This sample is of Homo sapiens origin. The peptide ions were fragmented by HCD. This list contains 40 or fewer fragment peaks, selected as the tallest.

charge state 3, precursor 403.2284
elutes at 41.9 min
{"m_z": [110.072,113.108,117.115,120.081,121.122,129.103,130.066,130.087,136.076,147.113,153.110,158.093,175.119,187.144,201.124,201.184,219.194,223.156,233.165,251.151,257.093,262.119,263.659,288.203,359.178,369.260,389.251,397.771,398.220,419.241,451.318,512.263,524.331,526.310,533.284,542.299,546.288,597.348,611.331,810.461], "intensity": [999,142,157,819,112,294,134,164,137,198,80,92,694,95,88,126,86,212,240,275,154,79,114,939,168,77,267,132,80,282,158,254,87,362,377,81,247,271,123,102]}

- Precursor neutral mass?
  Evaluating 3 × (m/z − 1.00728) gives 1206.663 Da.

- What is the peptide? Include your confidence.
  HLFNVAHTLR
Match confidence: 0.99

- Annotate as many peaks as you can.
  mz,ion
110.07,H immonium
288.20,y2
120.08,F immonium
175.12,y1
526.31,y4
251.15,b2
597.35,y5
389.25,y3
512.26,b4
223.16,a2
611.33,b5
263.66,y4(2+)
810.46,y7
158.09,y1-NH3
398.22,b3
262.12,internal FN

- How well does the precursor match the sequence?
  The error is +1.0 ppm, given a calculated m/z of 403.2280.

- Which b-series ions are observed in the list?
  b2, b3, b4 and b5.

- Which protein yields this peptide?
  Multifunctional protein CAD (CAD, P27708), residues 1939 to 1948.